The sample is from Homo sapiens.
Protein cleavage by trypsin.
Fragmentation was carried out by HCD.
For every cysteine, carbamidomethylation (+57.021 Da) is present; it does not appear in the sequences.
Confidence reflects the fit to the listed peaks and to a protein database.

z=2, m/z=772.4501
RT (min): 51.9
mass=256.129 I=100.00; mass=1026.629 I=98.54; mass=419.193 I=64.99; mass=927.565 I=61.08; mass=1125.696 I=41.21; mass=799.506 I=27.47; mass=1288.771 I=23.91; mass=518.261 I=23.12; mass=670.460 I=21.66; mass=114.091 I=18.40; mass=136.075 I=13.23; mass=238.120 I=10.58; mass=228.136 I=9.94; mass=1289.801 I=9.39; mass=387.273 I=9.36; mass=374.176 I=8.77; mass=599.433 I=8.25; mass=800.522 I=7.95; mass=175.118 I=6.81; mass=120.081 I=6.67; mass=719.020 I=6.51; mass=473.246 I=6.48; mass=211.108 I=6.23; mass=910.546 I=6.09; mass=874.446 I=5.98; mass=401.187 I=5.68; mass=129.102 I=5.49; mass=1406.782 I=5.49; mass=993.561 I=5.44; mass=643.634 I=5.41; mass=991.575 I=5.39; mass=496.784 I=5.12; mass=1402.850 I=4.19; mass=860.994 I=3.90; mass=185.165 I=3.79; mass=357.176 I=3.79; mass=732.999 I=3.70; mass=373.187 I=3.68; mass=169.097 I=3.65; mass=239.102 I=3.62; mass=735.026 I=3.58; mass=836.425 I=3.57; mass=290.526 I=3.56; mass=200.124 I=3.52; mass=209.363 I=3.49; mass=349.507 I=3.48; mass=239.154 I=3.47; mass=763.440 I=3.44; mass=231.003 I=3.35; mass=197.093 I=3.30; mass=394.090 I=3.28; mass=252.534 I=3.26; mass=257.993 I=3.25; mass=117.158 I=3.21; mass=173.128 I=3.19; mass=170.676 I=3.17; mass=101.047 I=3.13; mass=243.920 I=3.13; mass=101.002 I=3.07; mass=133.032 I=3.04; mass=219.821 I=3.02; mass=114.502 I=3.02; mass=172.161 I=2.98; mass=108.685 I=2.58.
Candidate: [Acetyl]-VNYVVQEAIVVIR
Confidence in the match: very strong, 99%
Chemical formula: C71H118N18O20; Calculated mass: 1542.8770 Da; Precursor mass error: +5.6 ppm; Organism: Homo sapiens; Observed mass: 1542.886 Da; Order taken from the database: V1-N2, I9-V10, V11-I12
Peak identities: 175.118 y1, 387.273 y3, 599.433 y5, 670.460 y6, 799.506 y7, 927.565 y8, 1026.629 y9, 1125.696 y10, 1288.771 y11, 256.129 b2, 419.193 b3, 518.261 b4, 874.446 b7, 910.546 y8-NH3, 238.120 b2-H2O, 239.102 b2-NH3, 401.187 b3-H2O, 114.091 a1, 228.136 a2, 763.440 p-H2O++, 357.176 int(VQE), 136.075 immonium Y